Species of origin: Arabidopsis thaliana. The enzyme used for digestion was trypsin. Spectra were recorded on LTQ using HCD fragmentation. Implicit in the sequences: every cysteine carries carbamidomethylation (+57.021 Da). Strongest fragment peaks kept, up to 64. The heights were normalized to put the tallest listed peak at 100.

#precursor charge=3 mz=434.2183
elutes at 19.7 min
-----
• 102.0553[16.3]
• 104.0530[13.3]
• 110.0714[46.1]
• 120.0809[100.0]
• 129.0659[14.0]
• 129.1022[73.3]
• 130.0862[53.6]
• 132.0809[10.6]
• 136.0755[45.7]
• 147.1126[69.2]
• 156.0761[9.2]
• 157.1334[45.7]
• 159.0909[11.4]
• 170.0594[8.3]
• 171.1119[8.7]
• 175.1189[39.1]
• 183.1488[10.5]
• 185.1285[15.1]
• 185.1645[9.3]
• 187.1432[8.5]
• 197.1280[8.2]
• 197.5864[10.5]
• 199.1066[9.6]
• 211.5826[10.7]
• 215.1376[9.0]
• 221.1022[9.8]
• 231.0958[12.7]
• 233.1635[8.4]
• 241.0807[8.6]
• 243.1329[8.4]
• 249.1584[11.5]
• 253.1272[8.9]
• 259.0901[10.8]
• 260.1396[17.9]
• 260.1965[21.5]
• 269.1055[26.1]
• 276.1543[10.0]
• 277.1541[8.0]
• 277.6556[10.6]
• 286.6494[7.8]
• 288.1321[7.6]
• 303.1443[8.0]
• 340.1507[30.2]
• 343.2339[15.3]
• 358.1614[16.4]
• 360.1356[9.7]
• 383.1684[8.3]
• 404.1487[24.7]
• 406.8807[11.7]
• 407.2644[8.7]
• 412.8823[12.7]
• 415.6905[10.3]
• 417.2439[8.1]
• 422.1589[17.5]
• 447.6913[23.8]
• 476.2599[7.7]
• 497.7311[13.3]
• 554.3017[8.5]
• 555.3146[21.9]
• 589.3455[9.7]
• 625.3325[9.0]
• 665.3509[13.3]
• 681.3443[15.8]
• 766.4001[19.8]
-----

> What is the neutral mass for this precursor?
1299.633 Da, calculated as (m/z − 1.00728) × 3.

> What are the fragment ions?
147.11: y1 | 260.20: y2 | 407.26: y3 | 665.35: y5 | 766.40: y6 | 422.16: b3 | 211.58: b3++ | 383.17: b6++ | 447.69: b7++ | 129.10: y1-H2O | 130.09: y1-NH3 | 221.10: b2-CH4SO | 358.16: b3-CH4SO | 404.15: b3-H2O | 412.88: parent-CH4SO+++ | 102.06: immonium E | 104.05: immonium M | 110.07: immonium H | 120.08: immonium F

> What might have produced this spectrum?
HM[Oxidation]HLTEEFLK
Assignment confidence: highly likely, 90%
Could also be: HMH[Oxidation]LTEEFLK (less likely, 5%)
Localization is not certain.